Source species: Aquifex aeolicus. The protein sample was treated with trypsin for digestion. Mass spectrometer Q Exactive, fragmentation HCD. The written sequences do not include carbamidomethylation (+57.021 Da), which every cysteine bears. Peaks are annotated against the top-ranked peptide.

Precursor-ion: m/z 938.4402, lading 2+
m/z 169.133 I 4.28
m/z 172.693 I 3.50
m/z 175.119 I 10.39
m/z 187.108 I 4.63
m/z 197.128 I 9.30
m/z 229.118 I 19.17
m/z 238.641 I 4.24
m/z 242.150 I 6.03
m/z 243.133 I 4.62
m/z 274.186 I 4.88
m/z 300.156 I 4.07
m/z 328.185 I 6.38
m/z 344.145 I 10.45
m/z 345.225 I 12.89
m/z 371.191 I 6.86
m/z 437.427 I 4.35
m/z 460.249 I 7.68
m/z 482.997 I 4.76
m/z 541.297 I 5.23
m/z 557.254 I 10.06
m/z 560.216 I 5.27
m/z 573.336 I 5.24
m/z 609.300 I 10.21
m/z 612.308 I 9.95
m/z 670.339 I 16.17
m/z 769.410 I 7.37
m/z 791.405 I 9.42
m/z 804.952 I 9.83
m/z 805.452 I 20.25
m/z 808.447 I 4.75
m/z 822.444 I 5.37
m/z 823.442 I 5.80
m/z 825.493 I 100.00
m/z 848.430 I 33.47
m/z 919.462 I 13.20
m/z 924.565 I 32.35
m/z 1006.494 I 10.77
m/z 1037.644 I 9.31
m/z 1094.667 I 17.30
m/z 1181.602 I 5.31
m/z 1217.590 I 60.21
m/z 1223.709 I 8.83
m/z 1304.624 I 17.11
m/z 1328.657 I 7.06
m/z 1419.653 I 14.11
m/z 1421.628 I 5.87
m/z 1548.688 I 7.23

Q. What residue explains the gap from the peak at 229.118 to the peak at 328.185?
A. Measured gap 99.067 versus residue mass 99.068: a match to valine (V).

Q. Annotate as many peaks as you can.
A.
175.119 → y1+ +R
274.186 → y2+ +V
345.225 → y3+ +A
460.249 → y4+ +D
573.336 → y5+ +I
791.405 → y7+ +SM
848.430 → y8+ +G
919.462 → y9+ +A
1006.494 → y10+ +S
1217.590 → y12+ +PN
609.300 → y12++
1304.624 → y13+ +S
1419.653 → y14+ +D
1548.688 → y15+ +E
229.118 → b2+ +LD
328.185 → b3+ +V
300.156 → internal IDA
344.145 → internal DVE

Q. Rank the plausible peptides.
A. LDVEDSPNSAGSMIDAVR
Probability: 0.99

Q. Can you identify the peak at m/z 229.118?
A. The ion b2+ gives the peak at m/z 229.118; it corresponds to the first 2 residues (LD), charge 1+.